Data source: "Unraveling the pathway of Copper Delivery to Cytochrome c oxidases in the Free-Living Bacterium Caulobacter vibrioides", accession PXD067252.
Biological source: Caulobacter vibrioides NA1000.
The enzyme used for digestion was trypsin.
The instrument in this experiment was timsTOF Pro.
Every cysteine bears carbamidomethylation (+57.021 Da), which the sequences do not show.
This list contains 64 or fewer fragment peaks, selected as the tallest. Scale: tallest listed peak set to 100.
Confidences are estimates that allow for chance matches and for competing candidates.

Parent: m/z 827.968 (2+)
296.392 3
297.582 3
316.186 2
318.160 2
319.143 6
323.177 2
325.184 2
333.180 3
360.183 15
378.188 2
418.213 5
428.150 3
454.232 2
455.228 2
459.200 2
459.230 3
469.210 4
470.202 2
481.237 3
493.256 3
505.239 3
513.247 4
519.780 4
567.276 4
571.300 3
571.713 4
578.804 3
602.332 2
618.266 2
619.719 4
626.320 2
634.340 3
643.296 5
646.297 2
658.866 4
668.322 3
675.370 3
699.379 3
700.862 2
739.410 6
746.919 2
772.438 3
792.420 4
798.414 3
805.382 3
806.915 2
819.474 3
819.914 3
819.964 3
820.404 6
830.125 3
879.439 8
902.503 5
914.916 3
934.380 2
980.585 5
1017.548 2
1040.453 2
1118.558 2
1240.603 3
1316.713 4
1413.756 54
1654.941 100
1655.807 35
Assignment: IKPAEVDKVVAETQK
How sure: good
Molecular formula: C73H127N19O24; Theoretical neutral mass: 1653.9301 Da; Protein match: Probable GTP-binding protein EngB (engB, B8H1E7); Position in protein: 178-192; Species: Caulobacter vibrioides; Residues the ladder does not order: I1-K2, A4-V6, D7-V9, V10-K15
Peak labels:
296.392 3 ?
297.582 3 ?
316.186 2 ?
318.160 2 ?
319.143 6 ?
323.177 2 ?
325.184 2 ?
333.180 3 ?
360.183 15 ?
378.188 2 ?
418.213 5 ?
428.150 3 ?
454.232 2 ?
455.228 2 ?
459.200 2 ?
459.230 3 ?
469.210 4 ?
470.202 2 ?
481.237 3 ?
493.256 3 ?
505.239 3 ?
513.247 4 ?
519.780 4 ?
567.276 4 ?
571.300 3 ?
571.713 4 ?
578.804 3 ?
602.332 2 ?
618.266 2 ?
619.719 4 ?
626.320 2 ?
634.340 3 ?
643.296 5 ?
646.297 2 ?
658.866 4 y12 2+
668.322 3 ?
675.370 3 y6
699.379 3 ?
700.862 2 ?
739.410 6 ?
746.919 2 ?
772.438 3 ?
792.420 4 ?
798.414 3 ?
805.382 3 ?
806.915 2 ?
819.474 3 prec-NH3 2+
819.914 3 ?
819.964 3 ?
820.404 6 ?
830.125 3 ?
879.439 8 ?
902.503 5 ?
914.916 3 ?
934.380 2 ?
980.585 5 b9
1017.548 2 y9
1040.453 2 ?
1118.558 2 ?
1240.603 3 ?
1316.713 4 y12
1413.756 54 y13
1654.941 100 prec
1655.807 35 ?